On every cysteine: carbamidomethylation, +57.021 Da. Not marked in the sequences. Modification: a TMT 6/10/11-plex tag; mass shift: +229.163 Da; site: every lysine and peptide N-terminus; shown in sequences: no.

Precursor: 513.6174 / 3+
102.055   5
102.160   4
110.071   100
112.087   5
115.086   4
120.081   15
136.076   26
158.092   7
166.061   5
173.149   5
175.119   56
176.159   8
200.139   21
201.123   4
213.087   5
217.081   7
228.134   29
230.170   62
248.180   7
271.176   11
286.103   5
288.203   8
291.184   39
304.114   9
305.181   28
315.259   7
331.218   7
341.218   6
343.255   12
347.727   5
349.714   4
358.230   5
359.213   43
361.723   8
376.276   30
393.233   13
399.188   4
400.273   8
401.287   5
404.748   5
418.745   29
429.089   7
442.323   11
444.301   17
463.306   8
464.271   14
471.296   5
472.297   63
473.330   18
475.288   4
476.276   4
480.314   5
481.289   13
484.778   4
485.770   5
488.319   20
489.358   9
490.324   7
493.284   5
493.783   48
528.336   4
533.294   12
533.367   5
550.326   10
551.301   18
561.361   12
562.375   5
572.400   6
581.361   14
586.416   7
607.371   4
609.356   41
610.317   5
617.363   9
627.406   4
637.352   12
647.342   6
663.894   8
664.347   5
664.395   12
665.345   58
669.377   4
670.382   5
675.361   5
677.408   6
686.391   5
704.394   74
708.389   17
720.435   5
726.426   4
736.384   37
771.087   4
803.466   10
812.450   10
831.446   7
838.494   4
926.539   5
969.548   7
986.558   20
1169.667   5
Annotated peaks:
  704.394 y6
  230.170 intact tag
  665.345 b4
  175.119 y1
  736.384 b5
  136.076 imm(Y)
  488.319 y4
  551.301 b3
  708.389 a5
  464.271 b2
  393.233 b1
  637.352 a4
  533.294 b3-H2O
  271.176 y2-NH3
  803.466 y7
  617.363 y5
  304.114 SES internal
  288.203 y2
  158.092 y1-NH3
  112.087 imm(R-NH3)
  286.103 SES-H2O internal
  102.055 imm(E)
  471.296 y4-NH3
  485.770 y9-H2O^2
  401.287 y3
Top candidate: YASNAVSESLIR - 99%
PTMs: only the fixed ones; Backbone bonds with an ion: 11 of 11; Species: Rattus norvegicus; Precursor neutral mass: 1537.830 Da; Order not fixed by the main ion series: none

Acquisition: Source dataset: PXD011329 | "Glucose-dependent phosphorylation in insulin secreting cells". The biological source of the sample is Rattus norvegicus. Sample details: strain: INS-1E; material: cell lysate; medium: Krebs-Ringer bicarbonate HEPES buffer; multiplexed conditions: high glucose 16.7 mM and low glucose 2.5 mM at 5, 30 and 60 min. Protease for the digest: trypsin. Note that the instrument was LTQ Orbitrap Elite.